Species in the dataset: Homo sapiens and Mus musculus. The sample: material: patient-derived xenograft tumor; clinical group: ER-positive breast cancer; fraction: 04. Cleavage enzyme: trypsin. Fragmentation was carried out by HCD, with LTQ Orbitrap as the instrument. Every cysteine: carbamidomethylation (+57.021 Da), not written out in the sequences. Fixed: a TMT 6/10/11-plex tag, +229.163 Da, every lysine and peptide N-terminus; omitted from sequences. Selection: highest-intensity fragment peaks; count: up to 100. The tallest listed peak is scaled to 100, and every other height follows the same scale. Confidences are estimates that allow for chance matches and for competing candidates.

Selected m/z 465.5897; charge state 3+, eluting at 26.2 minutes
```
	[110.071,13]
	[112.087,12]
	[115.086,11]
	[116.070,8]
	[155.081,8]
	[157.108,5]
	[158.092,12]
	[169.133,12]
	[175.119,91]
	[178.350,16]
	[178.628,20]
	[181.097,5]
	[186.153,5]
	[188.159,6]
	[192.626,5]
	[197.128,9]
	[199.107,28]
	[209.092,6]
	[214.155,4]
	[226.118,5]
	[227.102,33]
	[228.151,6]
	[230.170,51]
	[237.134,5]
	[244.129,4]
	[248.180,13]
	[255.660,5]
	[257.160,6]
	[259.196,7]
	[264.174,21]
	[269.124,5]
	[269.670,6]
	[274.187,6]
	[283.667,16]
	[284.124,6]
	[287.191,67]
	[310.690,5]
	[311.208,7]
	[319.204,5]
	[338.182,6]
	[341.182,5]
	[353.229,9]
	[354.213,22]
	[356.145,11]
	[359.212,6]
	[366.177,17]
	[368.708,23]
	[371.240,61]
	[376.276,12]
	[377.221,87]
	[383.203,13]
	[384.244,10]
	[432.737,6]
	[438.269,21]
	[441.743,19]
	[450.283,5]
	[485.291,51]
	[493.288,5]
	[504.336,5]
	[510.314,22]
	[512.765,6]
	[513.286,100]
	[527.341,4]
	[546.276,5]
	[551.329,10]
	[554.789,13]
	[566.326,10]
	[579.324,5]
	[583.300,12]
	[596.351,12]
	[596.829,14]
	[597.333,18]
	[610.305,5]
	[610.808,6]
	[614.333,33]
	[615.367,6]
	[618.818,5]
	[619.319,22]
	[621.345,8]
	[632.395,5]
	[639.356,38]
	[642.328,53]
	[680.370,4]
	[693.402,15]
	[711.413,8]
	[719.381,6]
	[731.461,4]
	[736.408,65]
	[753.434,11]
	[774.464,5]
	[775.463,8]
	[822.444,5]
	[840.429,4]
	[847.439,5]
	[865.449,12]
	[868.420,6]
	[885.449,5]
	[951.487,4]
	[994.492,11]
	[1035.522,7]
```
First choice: GPEEPERPVR
Conf.: 99%
Other contenders: none found
Molecular formula: C57[13C]4H100N17[15N]O19 | Theoretical neutral mass: 1393.7517 Da | Share of listed intensity explained: 69% | Bond coverage: 8 of 9 | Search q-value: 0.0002 | Protein: Protein TASOR (TASOR, Q9UK61) | Residues: 88-97 | Species: Homo sapiens | Neutral mass: 1393.747 Da
Fragment assignments: 175.119 -> y1; 274.187 -> y2; 371.240 -> y3; 527.341 -> y4; 264.174 -> y4²⁺; 753.434 -> y6; 377.221 -> y6²⁺; 441.743 -> y7²⁺; 554.789 -> y9²⁺; 287.191 -> b1; 384.244 -> b2; 513.286 -> b3; 642.328 -> b4; 868.420 -> b6; 512.765 -> b7²⁺; 157.108 -> y1-H2O; 158.092 -> y1-NH3; 257.160 -> y2-NH3; 353.229 -> y3-H2O; 354.213 -> y3-NH3; 510.314 -> y4-NH3; 255.660 -> y4-NH3²⁺; 639.356 -> y5-NH3; 736.408 -> y6-NH3; 368.708 -> y6-NH3²⁺; 865.449 -> y7-NH3; 432.737 -> y7-H2O²⁺; 994.492 -> y8-NH3; 546.276 -> y9-NH3²⁺; 259.196 -> a1; 485.291 -> a3; 614.333 -> a4; 840.429 -> a6; 169.133 -> int PV-CO; 197.128 -> int PV; 199.107 -> int PE-CO; 209.092 -> int PE-H2O; 227.102 -> int PE; 356.145 -> int PEE; 383.203 -> int PER; 579.324 -> int PERPV; 112.087 -> imm. R-NH3; 230.170 -> intact tag